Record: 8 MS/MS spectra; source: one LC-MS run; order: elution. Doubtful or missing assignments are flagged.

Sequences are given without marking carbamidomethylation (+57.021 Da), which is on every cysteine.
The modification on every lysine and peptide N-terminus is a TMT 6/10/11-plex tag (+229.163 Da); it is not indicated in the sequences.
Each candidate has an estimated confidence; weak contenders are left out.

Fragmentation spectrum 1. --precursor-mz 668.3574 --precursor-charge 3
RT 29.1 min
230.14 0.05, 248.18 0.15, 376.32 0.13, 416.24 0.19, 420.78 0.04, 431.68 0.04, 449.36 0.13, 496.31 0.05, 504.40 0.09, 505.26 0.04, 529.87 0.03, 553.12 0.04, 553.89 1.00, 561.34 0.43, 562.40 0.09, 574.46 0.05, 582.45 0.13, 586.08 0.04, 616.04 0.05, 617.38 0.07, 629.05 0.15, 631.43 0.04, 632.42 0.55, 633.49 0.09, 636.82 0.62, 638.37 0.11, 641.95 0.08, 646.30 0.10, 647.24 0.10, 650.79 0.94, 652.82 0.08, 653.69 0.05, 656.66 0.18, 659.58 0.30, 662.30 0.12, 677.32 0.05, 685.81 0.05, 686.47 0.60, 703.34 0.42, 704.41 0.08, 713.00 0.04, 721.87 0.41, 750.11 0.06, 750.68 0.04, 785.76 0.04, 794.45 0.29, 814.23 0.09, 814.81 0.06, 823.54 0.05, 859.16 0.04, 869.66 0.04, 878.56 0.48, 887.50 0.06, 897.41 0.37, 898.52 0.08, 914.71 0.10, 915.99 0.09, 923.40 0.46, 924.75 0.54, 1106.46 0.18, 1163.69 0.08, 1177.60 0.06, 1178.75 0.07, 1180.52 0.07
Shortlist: {"EGAALDQDNR[Deamidated]AAGQK": 0.45, "EGAALDQDN[Deamidated]RAAGQK": 0.35, "EGAALDQ[Deamidated]DNRAAGQK": 0.10}
The fragments leave the site open.
Annotation (first sequence):
230.14 0.05 (unassigned), 248.18 0.15 (unassigned), 376.32 0.13 (y1), 416.24 0.19 (b2), 420.78 0.04 (unassigned), 431.68 0.04 (unassigned), 449.36 0.13 (unassigned), 496.31 0.05 (unassigned), 504.40 0.09 (y2), 505.26 0.04 (y2 isotope), 529.87 0.03 (unassigned), 553.12 0.04 (unassigned), 553.89 1.00 (unassigned), 561.34 0.43 (y3), 562.40 0.09 (y3 isotope), 574.46 0.05 (unassigned), 582.45 0.13 (unassigned), 586.08 0.04 (unassigned), 616.04 0.05 (unassigned), 617.38 0.07 (unassigned), 629.05 0.15 (unassigned), 631.43 0.04 (unassigned), 632.42 0.55 (y4), 633.49 0.09 (y4 isotope), 636.82 0.62 (unassigned), 638.37 0.11 (unassigned), 641.95 0.08 (b10-H2O²⁺), 646.30 0.10 (unassigned), 647.24 0.10 (unassigned), 650.79 0.94 (b10²⁺), 652.82 0.08 (unassigned), 653.69 0.05 (unassigned), 656.66 0.18 (unassigned), 659.58 0.30 (unassigned), 662.30 0.12 (p-H2O³⁺), 677.32 0.05 (b11-H2O²⁺), 685.81 0.05 (unassigned), 686.47 0.60 (b11²⁺), 703.34 0.42 (y5), 704.41 0.08 (y5 isotope), 713.00 0.04 (b12-H2O²⁺), 721.87 0.41 (b12²⁺), 750.11 0.06 (unassigned), 750.68 0.04 (unassigned), 785.76 0.04 (unassigned), 794.45 0.29 (y13²⁺), 814.23 0.09 (unassigned), 814.81 0.06 (unassigned), 823.54 0.05 (unassigned), 859.16 0.04 (unassigned), 869.66 0.04 (unassigned), 878.56 0.48 (unassigned), 887.50 0.06 (unassigned), 897.41 0.37 (unassigned), 898.52 0.08 (unassigned), 914.71 0.10 (unassigned), 915.99 0.09 (unassigned), 923.40 0.46 (unassigned), 924.75 0.54 (unassigned), 1106.46 0.18 (unassigned), 1163.69 0.08 (unassigned), 1177.60 0.06 (unassigned), 1178.75 0.07 (unassigned), 1180.52 0.07 (unassigned)

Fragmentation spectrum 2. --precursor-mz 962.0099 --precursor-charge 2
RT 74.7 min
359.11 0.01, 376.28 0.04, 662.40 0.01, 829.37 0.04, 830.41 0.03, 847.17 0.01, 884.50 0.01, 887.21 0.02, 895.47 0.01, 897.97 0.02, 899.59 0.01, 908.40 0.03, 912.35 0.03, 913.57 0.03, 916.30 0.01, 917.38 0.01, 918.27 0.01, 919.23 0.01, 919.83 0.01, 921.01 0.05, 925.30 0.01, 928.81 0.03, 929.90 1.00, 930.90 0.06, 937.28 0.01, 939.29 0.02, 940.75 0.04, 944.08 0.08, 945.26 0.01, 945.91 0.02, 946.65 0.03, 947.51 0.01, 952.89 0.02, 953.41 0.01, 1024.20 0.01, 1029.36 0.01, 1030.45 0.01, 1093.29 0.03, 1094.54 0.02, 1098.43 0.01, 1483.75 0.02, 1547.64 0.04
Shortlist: {"ELCQSVM[Oxidation]PAGIDK at M+1": 0.30}
Annotation:
359.11 0.01 (unassigned), 376.28 0.04 (y1), 662.40 0.01 (unassigned), 829.37 0.04 (unassigned), 830.41 0.03 (unassigned), 847.17 0.01 (unassigned), 884.50 0.01 (unassigned), 887.21 0.02 (unassigned), 895.47 0.01 (unassigned), 897.97 0.02 (unassigned), 899.59 0.01 (unassigned), 908.40 0.03 (unassigned), 912.35 0.03 (unassigned), 913.57 0.03 (unassigned), 916.30 0.01 (unassigned), 917.38 0.01 (unassigned), 918.27 0.01 (unassigned), 919.23 0.01 (unassigned), 919.83 0.01 (unassigned), 921.01 0.05 (unassigned), 925.30 0.01 (unassigned), 928.81 0.03 (unassigned), 929.90 1.00 (unassigned), 930.90 0.06 (unassigned), 937.28 0.01 (unassigned), 939.29 0.02 (unassigned), 940.75 0.04 (unassigned), 944.08 0.08 (unassigned), 945.26 0.01 (unassigned), 945.91 0.02 (unassigned), 946.65 0.03 (b6), 947.51 0.01 (b6 isotope), 952.89 0.02 (unassigned), 953.41 0.01 (unassigned), 1024.20 0.01 (unassigned), 1029.36 0.01 (unassigned), 1030.45 0.01 (unassigned), 1093.29 0.03 (b7), 1094.54 0.02 (unassigned), 1098.43 0.01 (unassigned), 1483.75 0.02 (unassigned), 1547.64 0.04 (unassigned)

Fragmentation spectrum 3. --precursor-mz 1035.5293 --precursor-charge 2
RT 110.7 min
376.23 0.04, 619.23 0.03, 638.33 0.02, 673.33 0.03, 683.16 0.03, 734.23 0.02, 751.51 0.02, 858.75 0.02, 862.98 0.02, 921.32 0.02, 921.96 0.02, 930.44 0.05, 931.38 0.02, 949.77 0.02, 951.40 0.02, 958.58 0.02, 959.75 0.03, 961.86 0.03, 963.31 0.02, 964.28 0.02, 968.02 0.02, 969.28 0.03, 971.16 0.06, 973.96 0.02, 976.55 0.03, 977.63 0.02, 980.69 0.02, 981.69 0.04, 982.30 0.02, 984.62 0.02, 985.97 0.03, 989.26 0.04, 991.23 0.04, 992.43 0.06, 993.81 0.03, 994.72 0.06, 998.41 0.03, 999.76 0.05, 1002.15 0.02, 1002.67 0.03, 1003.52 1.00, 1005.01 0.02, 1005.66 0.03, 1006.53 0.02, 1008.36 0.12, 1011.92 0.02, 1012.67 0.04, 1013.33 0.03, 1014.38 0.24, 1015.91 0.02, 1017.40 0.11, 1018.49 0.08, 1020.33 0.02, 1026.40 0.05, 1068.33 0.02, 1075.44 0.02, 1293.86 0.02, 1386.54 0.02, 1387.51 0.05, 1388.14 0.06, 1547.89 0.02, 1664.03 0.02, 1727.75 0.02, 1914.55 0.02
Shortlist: not identified

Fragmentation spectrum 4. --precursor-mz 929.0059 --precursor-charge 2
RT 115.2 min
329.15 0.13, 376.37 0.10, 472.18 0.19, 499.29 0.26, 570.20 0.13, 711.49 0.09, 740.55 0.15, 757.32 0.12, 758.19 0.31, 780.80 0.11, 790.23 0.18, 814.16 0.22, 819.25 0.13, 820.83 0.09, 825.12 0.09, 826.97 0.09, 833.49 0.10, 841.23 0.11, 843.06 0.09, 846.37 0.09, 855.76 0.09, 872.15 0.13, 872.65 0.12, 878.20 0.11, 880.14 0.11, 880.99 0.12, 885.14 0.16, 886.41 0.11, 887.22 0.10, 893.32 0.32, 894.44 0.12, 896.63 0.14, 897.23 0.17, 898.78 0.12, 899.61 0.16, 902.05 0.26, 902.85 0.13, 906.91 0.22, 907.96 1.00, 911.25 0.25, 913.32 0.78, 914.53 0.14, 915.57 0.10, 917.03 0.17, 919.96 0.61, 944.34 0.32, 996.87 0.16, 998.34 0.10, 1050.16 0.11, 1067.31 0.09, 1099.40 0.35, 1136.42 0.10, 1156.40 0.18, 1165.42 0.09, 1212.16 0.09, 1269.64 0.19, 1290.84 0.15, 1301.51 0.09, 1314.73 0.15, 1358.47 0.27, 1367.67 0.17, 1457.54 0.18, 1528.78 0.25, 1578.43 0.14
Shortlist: {"VAVGSDADLVIW[Oxidation]NPR": 0.60, "VAVGSDADLVIWNP[Oxidation]R": 0.10}
The fragments leave the site open.
Annotation (first sequence):
329.15 0.13 (b1), 376.37 0.10 (unassigned), 472.18 0.19 (unassigned), 499.29 0.26 (b3), 570.20 0.13 (y4-H2O), 711.49 0.09 (unassigned), 740.55 0.15 (unassigned), 757.32 0.12 (unassigned), 758.19 0.31 (b6), 780.80 0.11 (unassigned), 790.23 0.18 (unassigned), 814.16 0.22 (unassigned), 819.25 0.13 (unassigned), 820.83 0.09 (unassigned), 825.12 0.09 (unassigned), 826.97 0.09 (unassigned), 833.49 0.10 (unassigned), 841.23 0.11 (unassigned), 843.06 0.09 (unassigned), 846.37 0.09 (unassigned), 855.76 0.09 (unassigned), 872.15 0.13 (unassigned), 872.65 0.12 (unassigned), 878.20 0.11 (unassigned), 880.14 0.11 (unassigned), 880.99 0.12 (unassigned), 885.14 0.16 (unassigned), 886.41 0.11 (unassigned), 887.22 0.10 (unassigned), 893.32 0.32 (unassigned), 894.44 0.12 (unassigned), 896.63 0.14 (unassigned), 897.23 0.17 (unassigned), 898.78 0.12 (unassigned), 899.61 0.16 (unassigned), 902.05 0.26 (unassigned), 902.85 0.13 (unassigned), 906.91 0.22 (unassigned), 907.96 1.00 (unassigned), 911.25 0.25 (unassigned), 913.32 0.78 (y7), 914.53 0.14 (unassigned), 915.57 0.10 (unassigned), 917.03 0.17 (unassigned), 919.96 0.61 (p-H2O²⁺), 944.34 0.32 (b8), 996.87 0.16 (unassigned), 998.34 0.10 (unassigned), 1050.16 0.11 (unassigned), 1067.31 0.09 (unassigned), 1099.40 0.35 (y9), 1136.42 0.10 (unassigned), 1156.40 0.18 (b10), 1165.42 0.09 (unassigned), 1212.16 0.09 (unassigned), 1269.64 0.19 (b11), 1290.84 0.15 (unassigned), 1301.51 0.09 (y11), 1314.73 0.15 (unassigned), 1358.47 0.27 (y12), 1367.67 0.17 (unassigned), 1457.54 0.18 (y13), 1528.78 0.25 (unassigned), 1578.43 0.14 (unassigned)

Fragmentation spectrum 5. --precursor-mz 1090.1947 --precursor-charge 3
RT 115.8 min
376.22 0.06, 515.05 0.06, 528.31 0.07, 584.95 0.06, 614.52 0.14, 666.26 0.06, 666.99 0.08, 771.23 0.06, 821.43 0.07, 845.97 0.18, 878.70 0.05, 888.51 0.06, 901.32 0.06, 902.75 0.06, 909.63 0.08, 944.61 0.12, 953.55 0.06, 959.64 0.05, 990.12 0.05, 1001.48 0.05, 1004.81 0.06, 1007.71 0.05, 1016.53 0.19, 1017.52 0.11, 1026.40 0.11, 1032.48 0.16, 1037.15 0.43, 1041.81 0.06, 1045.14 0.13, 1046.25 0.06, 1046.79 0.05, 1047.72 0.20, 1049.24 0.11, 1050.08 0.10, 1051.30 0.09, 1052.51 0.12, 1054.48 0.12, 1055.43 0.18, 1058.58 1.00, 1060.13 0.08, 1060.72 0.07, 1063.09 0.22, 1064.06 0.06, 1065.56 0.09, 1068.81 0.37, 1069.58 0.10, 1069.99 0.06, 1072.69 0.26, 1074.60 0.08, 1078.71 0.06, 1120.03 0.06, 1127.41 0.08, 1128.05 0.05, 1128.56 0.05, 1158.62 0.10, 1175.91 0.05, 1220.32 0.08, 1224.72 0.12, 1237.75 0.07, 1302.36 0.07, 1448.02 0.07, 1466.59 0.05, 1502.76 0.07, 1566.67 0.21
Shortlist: {"VVNNDHFLYWGDITQN[Deamidated]GEDGVECK": 0.40}
Annotation:
376.22 0.06 (y1), 515.05 0.06 (unassigned), 528.31 0.07 (b7²⁺), 584.95 0.06 (b8²⁺), 614.52 0.14 (unassigned), 666.26 0.06 (unassigned), 666.99 0.08 (unassigned), 771.23 0.06 (b5), 821.43 0.07 (y5), 845.97 0.18 (unassigned), 878.70 0.05 (unassigned), 888.51 0.06 (unassigned), 901.32 0.06 (unassigned), 902.75 0.06 (unassigned), 909.63 0.08 (unassigned), 944.61 0.12 (unassigned), 953.55 0.06 (unassigned), 959.64 0.05 (unassigned), 990.12 0.05 (unassigned), 1001.48 0.05 (unassigned), 1004.81 0.06 (unassigned), 1007.71 0.05 (unassigned), 1016.53 0.19 (b15²⁺), 1017.52 0.11 (unassigned), 1026.40 0.11 (unassigned), 1032.48 0.16 (unassigned), 1037.15 0.43 (unassigned), 1041.81 0.06 (unassigned), 1045.14 0.13 (unassigned), 1046.25 0.06 (unassigned), 1046.79 0.05 (unassigned), 1047.72 0.20 (unassigned), 1049.24 0.11 (unassigned), 1050.08 0.10 (unassigned), 1051.30 0.09 (unassigned), 1052.51 0.12 (unassigned), 1054.48 0.12 (unassigned), 1055.43 0.18 (b7), 1058.58 1.00 (unassigned), 1060.13 0.08 (unassigned), 1060.72 0.07 (unassigned), 1063.09 0.22 (unassigned), 1064.06 0.06 (unassigned), 1065.56 0.09 (y7), 1068.81 0.37 (unassigned), 1069.58 0.10 (unassigned), 1069.99 0.06 (unassigned), 1072.69 0.26 (unassigned), 1074.60 0.08 (unassigned), 1078.71 0.06 (unassigned), 1120.03 0.06 (unassigned), 1127.41 0.08 (unassigned), 1128.05 0.05 (unassigned), 1128.56 0.05 (unassigned), 1158.62 0.10 (unassigned), 1175.91 0.05 (unassigned), 1220.32 0.08 (unassigned), 1224.72 0.12 (b19²⁺), 1237.75 0.07 (y9), 1302.36 0.07 (unassigned), 1448.02 0.07 (unassigned), 1466.59 0.05 (y11), 1502.76 0.07 (unassigned), 1566.67 0.21 (unassigned)

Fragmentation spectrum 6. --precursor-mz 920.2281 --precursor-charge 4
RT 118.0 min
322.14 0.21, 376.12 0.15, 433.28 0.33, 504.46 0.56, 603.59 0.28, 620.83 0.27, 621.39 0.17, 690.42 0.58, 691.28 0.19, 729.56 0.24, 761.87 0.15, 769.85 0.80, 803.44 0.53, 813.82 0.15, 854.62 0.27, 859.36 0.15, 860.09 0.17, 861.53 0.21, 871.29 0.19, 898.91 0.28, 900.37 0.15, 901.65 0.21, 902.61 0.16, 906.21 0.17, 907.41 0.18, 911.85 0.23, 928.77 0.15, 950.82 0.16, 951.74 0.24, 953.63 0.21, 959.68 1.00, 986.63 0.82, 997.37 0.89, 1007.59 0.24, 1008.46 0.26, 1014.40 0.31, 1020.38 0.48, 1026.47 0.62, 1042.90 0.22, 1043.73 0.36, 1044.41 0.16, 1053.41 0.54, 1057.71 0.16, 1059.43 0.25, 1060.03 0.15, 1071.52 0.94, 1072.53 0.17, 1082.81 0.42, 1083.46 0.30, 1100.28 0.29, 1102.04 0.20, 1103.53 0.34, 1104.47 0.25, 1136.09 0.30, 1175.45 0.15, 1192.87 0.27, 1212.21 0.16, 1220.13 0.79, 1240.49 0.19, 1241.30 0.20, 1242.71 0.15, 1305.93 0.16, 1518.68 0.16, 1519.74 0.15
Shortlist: {"FSAVQVLEHPW[Trp->Kynurenin]VNDDGLPENEHQLSVAGK": 0.85}
Theoretical neutral mass: 3676.8891 Da
Annotation:
322.14 0.21 (unassigned), 376.12 0.15 (y1), 433.28 0.33 (y2), 504.46 0.56 (y3), 603.59 0.28 (y4), 620.83 0.27 (b9²⁺), 621.39 0.17 (unassigned), 690.42 0.58 (y5), 691.28 0.19 (y5 isotope), 729.56 0.24 (unassigned), 761.87 0.15 (unassigned), 769.85 0.80 (unassigned), 803.44 0.53 (y6), 813.82 0.15 (b12²⁺ or y20³⁺), 854.62 0.27 (y14²⁺), 859.36 0.15 (y21³⁺), 860.09 0.17 (unassigned), 861.53 0.21 (b6), 871.29 0.19 (b13²⁺), 898.91 0.28 (unassigned), 900.37 0.15 (unassigned), 901.65 0.21 (unassigned), 902.61 0.16 (unassigned), 906.21 0.17 (unassigned), 907.41 0.18 (unassigned), 911.85 0.23 (y15²⁺), 928.77 0.15 (b14²⁺), 950.82 0.16 (unassigned), 951.74 0.24 (unassigned), 953.63 0.21 (unassigned), 959.68 1.00 (unassigned), 986.63 0.82 (unassigned), 997.37 0.89 (unassigned), 1007.59 0.24 (unassigned), 1008.46 0.26 (unassigned), 1014.40 0.31 (b16²⁺), 1020.38 0.48 (unassigned), 1026.47 0.62 (y17²⁺), 1042.90 0.22 (unassigned), 1043.73 0.36 (unassigned), 1044.41 0.16 (unassigned), 1053.41 0.54 (unassigned), 1057.71 0.16 (unassigned), 1059.43 0.25 (unassigned), 1060.03 0.15 (unassigned), 1071.52 0.94 (b17²⁺), 1072.53 0.17 (unassigned), 1082.81 0.42 (b27³⁺), 1083.46 0.30 (unassigned), 1100.28 0.29 (unassigned), 1102.04 0.20 (unassigned), 1103.53 0.34 (b8), 1104.47 0.25 (b8 isotope), 1136.09 0.30 (unassigned), 1175.45 0.15 (unassigned), 1192.87 0.27 (unassigned), 1212.21 0.16 (unassigned), 1220.13 0.79 (unassigned), 1240.49 0.19 (b9), 1241.30 0.20 (b20²⁺), 1242.71 0.15 (unassigned), 1305.93 0.16 (b21²⁺), 1518.68 0.16 (unassigned), 1519.74 0.15 (unassigned)

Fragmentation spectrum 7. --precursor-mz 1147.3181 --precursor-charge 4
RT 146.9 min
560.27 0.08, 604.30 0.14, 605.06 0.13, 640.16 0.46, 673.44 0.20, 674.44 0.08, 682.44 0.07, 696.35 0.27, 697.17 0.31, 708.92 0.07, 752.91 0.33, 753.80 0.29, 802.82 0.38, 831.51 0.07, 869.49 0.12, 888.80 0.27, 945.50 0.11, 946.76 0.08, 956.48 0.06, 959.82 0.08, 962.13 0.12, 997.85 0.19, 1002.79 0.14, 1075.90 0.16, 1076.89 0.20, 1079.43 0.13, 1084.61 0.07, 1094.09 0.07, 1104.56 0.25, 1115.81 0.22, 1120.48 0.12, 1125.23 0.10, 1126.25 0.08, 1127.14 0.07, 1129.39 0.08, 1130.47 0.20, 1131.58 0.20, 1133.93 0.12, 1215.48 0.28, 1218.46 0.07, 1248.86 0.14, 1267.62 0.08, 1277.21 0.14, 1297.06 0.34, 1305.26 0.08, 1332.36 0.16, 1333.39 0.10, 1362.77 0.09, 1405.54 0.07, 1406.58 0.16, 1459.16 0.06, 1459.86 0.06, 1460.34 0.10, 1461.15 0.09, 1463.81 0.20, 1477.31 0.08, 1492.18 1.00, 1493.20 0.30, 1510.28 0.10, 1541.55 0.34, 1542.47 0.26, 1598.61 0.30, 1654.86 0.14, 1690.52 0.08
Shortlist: {"CGLLPVSHNALLVGDM[Oxidation]AYYDFN[Deamidated]GEMEQEADRINLQK": 0.50, "CGLLPVSHNALLVGDM[Oxidation]AYYDFNGEMEQEADRINLQK at M+1": 0.20}
Deamidation and a 13C precursor both add about 1 Da.
Annotation (first sequence):
560.27 0.08 (b3), 604.30 0.14 (b9²⁺), 605.06 0.13 (unassigned), 640.16 0.46 (b10²⁺), 673.44 0.20 (b4), 674.44 0.08 (b4 isotope), 682.44 0.07 (unassigned), 696.35 0.27 (b11²⁺), 697.17 0.31 (unassigned), 708.92 0.07 (unassigned), 752.91 0.33 (b12²⁺), 753.80 0.29 (unassigned), 802.82 0.38 (b13²⁺), 831.51 0.07 (unassigned), 869.49 0.12 (b6), 888.80 0.27 (b15²⁺ or y20³⁺), 945.50 0.11 (y14²⁺), 946.76 0.08 (unassigned), 956.48 0.06 (b7), 959.82 0.08 (unassigned), 962.13 0.12 (b16²⁺), 997.85 0.19 (b17²⁺), 1002.79 0.14 (unassigned), 1075.90 0.16 (unassigned), 1076.89 0.20 (unassigned), 1079.43 0.13 (b18²⁺), 1084.61 0.07 (unassigned), 1094.09 0.07 (unassigned), 1104.56 0.25 (unassigned), 1115.81 0.22 (y7), 1120.48 0.12 (unassigned), 1125.23 0.10 (unassigned), 1126.25 0.08 (unassigned), 1127.14 0.07 (unassigned), 1129.39 0.08 (unassigned), 1130.47 0.20 (unassigned), 1131.58 0.20 (unassigned), 1133.93 0.12 (unassigned), 1215.48 0.28 (y18²⁺), 1218.46 0.07 (b20²⁺), 1248.86 0.14 (unassigned), 1267.62 0.08 (unassigned), 1277.21 0.14 (unassigned), 1297.06 0.34 (y19²⁺), 1305.26 0.08 (unassigned), 1332.36 0.16 (unassigned), 1333.39 0.10 (unassigned), 1362.77 0.09 (unassigned), 1405.54 0.07 (unassigned), 1406.58 0.16 (y21²⁺), 1459.16 0.06 (unassigned), 1459.86 0.06 (unassigned), 1460.34 0.10 (unassigned), 1461.15 0.09 (unassigned), 1463.81 0.20 (y22²⁺), 1477.31 0.08 (unassigned), 1492.18 1.00 (y23²⁺), 1493.20 0.30 (unassigned), 1510.28 0.10 (unassigned), 1541.55 0.34 (y24²⁺), 1542.47 0.26 (unassigned), 1598.61 0.30 (y25²⁺), 1654.86 0.14 (y26²⁺), 1690.52 0.08 (y27²⁺)

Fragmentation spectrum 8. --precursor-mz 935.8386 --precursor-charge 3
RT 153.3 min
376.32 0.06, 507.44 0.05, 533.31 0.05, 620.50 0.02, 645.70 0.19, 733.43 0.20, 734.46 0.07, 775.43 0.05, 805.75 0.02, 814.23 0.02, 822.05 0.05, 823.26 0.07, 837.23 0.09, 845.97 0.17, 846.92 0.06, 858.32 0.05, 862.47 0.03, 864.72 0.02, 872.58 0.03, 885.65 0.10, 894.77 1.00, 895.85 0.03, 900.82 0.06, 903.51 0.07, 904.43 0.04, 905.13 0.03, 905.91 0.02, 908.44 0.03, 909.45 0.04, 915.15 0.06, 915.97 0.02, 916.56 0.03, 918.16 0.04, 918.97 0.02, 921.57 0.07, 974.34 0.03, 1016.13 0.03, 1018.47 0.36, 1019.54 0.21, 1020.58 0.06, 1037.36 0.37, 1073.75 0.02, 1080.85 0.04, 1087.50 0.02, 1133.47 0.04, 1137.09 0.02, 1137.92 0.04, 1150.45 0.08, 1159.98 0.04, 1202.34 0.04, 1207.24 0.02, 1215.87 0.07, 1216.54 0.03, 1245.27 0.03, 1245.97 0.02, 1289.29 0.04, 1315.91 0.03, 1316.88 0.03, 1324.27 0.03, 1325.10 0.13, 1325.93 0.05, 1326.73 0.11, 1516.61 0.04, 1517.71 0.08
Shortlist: {"SSEIEQAVQSLDRN[Deamidated]GIDLLMK": 0.95}
Theoretical neutral mass: 2804.4996 Da
Annotation:
376.32 0.06 (unassigned), 507.44 0.05 (y2), 533.31 0.05 (b3), 620.50 0.02 (y3), 645.70 0.19 (y9²⁺), 733.43 0.20 (y4), 734.46 0.07 (y4 isotope), 775.43 0.05 (b5), 805.75 0.02 (unassigned), 814.23 0.02 (unassigned), 822.05 0.05 (unassigned), 823.26 0.07 (unassigned), 837.23 0.09 (b13²⁺), 845.97 0.17 (unassigned), 846.92 0.06 (unassigned), 858.32 0.05 (unassigned), 862.47 0.03 (unassigned), 864.72 0.02 (unassigned), 872.58 0.03 (unassigned), 885.65 0.10 (b14-H2O²⁺), 894.77 1.00 (b14²⁺), 895.85 0.03 (unassigned), 900.82 0.06 (unassigned), 903.51 0.07 (b6), 904.43 0.04 (b6 isotope), 905.13 0.03 (unassigned), 905.91 0.02 (unassigned), 908.44 0.03 (unassigned), 909.45 0.04 (unassigned), 915.15 0.06 (unassigned), 915.97 0.02 (unassigned), 916.56 0.03 (y14²⁺), 918.16 0.04 (unassigned), 918.97 0.02 (unassigned), 921.57 0.07 (unassigned), 974.34 0.03 (b7), 1016.13 0.03 (y16²⁺), 1018.47 0.36 (y7), 1019.54 0.21 (y7 isotope), 1020.58 0.06 (unassigned), 1037.36 0.37 (b17²⁺), 1073.75 0.02 (unassigned), 1080.85 0.04 (unassigned), 1087.50 0.02 (unassigned), 1133.47 0.04 (y8), 1137.09 0.02 (y18²⁺), 1137.92 0.04 (unassigned), 1150.45 0.08 (unassigned), 1159.98 0.04 (unassigned), 1202.34 0.04 (unassigned), 1207.24 0.02 (unassigned), 1215.87 0.07 (unassigned), 1216.54 0.03 (unassigned), 1245.27 0.03 (y20²⁺), 1245.97 0.02 (unassigned), 1289.29 0.04 (unassigned), 1315.91 0.03 (unassigned), 1316.88 0.03 (unassigned), 1324.27 0.03 (unassigned), 1325.10 0.13 (unassigned), 1325.93 0.05 (unassigned), 1326.73 0.11 (unassigned), 1516.61 0.04 (b12), 1517.71 0.08 (y11)

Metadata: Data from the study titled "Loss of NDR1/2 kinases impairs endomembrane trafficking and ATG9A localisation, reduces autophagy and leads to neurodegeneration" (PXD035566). The sample derives from Mus musculus. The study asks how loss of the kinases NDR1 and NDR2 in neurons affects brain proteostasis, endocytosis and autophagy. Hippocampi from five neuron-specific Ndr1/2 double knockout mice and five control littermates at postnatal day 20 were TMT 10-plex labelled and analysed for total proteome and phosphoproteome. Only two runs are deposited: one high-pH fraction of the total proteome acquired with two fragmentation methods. Hippocampus lysis, trypsin digestion, TMT 10-plex labelling, pooling, C18 cleanup, sequential TiO2/Fe-NTA phosphoenrichment (flow-through for total proteome), high-pH reversed-phase fractionation; DDA on Orbitrap Eclipse with HCD MS2 or SPS MS3. Recorded for this sample: strain: C57BL/6J background; material: hippocampus; time: postnatal day 20; extract: total proteome (phospho-enrichment flow-through), high-pH reversed-phase fraction; tmt mix: 5 control and 5 Ndr1/2 double knockout hippocampi; fraction: high-pH fraction 4. Protein cleavage by trypsin. Note that the data were acquired on Orbitrap Eclipse with CID fragmentation. MS2 resolution: low (0.5 m/z tolerance).